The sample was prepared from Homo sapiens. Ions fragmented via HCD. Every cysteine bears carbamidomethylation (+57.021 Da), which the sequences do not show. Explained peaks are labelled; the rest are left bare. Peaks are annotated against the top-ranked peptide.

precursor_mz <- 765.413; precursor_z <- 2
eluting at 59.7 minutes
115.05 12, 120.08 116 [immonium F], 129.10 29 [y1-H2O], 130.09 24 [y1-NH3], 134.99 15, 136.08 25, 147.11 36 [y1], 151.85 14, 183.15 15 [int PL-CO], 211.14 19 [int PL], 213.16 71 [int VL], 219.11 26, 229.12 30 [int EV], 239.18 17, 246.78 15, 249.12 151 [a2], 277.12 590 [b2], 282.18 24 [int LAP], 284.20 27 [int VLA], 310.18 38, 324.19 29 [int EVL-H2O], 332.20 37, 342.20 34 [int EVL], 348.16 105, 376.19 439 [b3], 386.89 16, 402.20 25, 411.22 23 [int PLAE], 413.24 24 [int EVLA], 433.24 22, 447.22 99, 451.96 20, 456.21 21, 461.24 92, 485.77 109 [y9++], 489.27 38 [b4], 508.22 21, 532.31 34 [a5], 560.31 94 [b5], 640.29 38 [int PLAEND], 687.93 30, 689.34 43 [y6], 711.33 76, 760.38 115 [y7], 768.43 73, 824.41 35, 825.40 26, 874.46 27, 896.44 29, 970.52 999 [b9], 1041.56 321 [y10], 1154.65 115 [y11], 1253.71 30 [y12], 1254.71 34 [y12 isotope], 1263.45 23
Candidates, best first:
1. FEVLAPLAENDAIK (0.99)
Share of listed intensity explained: 80%
Bond coverage: 8 of 13
Taxon: Homo sapiens
Measured neutral mass: 1528.811 Da